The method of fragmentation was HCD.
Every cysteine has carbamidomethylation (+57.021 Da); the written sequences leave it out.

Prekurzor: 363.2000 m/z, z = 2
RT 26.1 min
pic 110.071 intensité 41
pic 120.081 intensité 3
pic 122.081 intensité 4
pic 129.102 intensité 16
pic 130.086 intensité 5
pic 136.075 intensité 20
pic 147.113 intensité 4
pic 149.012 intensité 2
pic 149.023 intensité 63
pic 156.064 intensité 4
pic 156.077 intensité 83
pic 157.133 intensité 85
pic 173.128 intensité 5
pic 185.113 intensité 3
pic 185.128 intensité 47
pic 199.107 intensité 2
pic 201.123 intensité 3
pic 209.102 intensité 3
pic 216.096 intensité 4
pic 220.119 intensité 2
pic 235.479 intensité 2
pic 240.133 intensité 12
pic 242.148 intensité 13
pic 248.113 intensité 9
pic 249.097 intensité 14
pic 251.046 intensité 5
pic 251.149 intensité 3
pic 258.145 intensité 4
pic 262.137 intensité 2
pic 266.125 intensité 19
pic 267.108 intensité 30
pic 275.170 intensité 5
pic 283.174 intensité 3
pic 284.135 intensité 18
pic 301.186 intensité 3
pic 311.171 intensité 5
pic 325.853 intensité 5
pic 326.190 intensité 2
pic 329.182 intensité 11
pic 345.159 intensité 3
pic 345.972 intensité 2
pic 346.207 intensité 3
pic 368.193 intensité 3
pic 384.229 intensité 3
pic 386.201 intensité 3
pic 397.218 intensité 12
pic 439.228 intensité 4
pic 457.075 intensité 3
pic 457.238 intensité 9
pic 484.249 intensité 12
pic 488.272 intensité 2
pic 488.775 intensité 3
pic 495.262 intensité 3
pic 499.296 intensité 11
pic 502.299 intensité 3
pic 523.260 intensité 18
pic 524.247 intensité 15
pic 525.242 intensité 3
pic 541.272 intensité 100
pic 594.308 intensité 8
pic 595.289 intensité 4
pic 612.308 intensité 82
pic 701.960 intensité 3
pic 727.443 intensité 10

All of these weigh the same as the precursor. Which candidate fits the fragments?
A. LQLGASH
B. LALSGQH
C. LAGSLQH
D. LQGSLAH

Answer C: LAGSLQH. How many b and y ions match? 4 for A, 5 for B, 9 for C and 6 for D.

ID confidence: 99%
What each peak is: 156.077: y1, 284.135: y2, 397.218: y3, 484.249: y4, 541.272: y5, 612.308: y6, 185.128: b2, 242.148: b3, 329.182: b4, 266.125: y2-H2O, 267.108: y2-NH3, 523.260: y5-H2O, 524.247: y5-NH3, 262.137: y5-H2O^2+, 311.171: b4-H2O, 157.133: a2, 301.186: a4, 173.128: internal SL-CO, 201.123: internal SL, 216.096: internal AGS, 240.133: internal GSL-H2O, 258.145: internal GSL, 386.201: internal GSLQ, 110.071: imm H